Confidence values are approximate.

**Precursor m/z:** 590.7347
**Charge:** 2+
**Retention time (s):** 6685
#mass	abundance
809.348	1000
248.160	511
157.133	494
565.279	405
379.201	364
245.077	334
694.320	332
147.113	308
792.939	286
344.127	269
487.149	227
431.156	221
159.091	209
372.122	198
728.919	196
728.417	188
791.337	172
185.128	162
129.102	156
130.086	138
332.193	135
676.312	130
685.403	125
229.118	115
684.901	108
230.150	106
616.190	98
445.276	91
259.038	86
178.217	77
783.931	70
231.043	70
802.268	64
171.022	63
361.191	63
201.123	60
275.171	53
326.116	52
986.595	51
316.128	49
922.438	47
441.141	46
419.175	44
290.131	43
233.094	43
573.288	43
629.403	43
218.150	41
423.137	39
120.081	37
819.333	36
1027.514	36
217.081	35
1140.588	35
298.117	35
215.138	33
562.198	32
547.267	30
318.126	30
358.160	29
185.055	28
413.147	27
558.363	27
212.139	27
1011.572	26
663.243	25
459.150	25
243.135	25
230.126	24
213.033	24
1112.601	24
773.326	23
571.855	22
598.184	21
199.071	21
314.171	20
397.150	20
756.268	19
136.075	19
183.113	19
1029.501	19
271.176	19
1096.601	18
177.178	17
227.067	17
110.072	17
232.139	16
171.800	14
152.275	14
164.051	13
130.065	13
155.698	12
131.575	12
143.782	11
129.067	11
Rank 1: C[Pyro-carbamidomethyl]DIDEWMTK
Match probability: 0.75
Observed mass: 1179.455 Da
What each peak is:
y1 147.11
y2 248.16
y3 379.20
y4 565.28
y5 694.32
y6 809.35
y7 922.44
b2 259.04
b3 372.12
b4 487.15
b5 616.19
b6 802.27
y1-H2O 129.10
y1-NH3 130.09
y2-H2O 230.15
y3-H2O 361.19
y4-H2O 547.27
y5-H2O 676.31
y6-H2O 791.34
b5-H2O 598.18
a2 231.04
a3 344.13
a4 459.15
DI-CO internal 201.12
DE-CO internal 217.08
DE-H2O internal 227.07
DI internal 229.12
MT internal 233.09
DE internal 245.08
WM-CO internal 290.13
EW-H2O internal 298.12
EW internal 316.13
WM internal 318.13
IDE internal 358.16
DEW-H2O internal 413.15
WMT internal 419.18
DEW internal 431.16
DEWM internal 562.20
Imm-W 159.09

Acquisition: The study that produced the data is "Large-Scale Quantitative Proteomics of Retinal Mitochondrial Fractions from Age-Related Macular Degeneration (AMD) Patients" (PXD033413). Sample from Homo sapiens. Recorded for this sample: material: retinal pigment epithelium, organelle-enriched fraction; clinical group: early AMD (Minnesota Grading System stage 2). enzyme=trypsin. Instrument for these spectra: Orbitrap Fusion Lumos.